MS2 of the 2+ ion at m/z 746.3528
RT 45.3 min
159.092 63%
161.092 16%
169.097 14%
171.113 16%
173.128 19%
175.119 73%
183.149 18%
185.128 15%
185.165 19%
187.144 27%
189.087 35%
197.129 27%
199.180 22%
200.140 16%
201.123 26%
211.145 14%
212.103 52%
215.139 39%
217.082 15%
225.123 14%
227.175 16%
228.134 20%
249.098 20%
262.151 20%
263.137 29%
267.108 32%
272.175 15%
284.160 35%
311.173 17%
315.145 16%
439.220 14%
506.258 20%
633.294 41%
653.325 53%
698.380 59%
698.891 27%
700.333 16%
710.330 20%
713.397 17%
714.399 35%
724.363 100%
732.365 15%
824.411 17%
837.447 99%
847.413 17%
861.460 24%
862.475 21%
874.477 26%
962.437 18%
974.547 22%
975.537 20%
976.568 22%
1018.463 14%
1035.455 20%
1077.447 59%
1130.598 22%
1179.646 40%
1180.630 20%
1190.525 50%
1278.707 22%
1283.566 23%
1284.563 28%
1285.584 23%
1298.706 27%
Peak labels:
439.220: y3 +YEK
700.333: y5 +NF
847.413: y6 +F
962.437: y7 +D
1077.447: y8 +D
1190.525: y9 +L
189.087: b2 +TS
1285.584: y10-H2O
284.160: b3-H2O
161.092: a2
First choice: TSILDDFNFYEK (confidence 0.99)
PTMs: none | Formula: C69H98N14O23 | Calculated mass: 1490.6929 Da | Mass error: -1.3 ppm | Matched intensity: 16% | Backbone bonds with an ion: 7 of 11 | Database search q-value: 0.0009 | Residues the ladder does not order: T1-S2, N8-F9, Y10-K12

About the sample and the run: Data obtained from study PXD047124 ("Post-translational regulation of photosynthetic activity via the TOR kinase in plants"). Sample from Nicotiana benthamiana. The study asks how TOR kinase regulates the chloroplast ppGpp synthase RSH3. Proteomic runs in Nicotiana benthamiana leaves test proximity labelling of proteins by TurboID-LST8 against a TurboID-YFP control (with or without co-expressed RSH3-GFP, 30 min or 2 h biotin). They also map phosphosites on immunoprecipitated RSH3 N-terminal region-GFP after TOR inhibition with AZD-8055 or a mock control. Proteins were proteolysed with trypsin. Mass spectrometer: Q Exactive. Fragmentation method: HCD.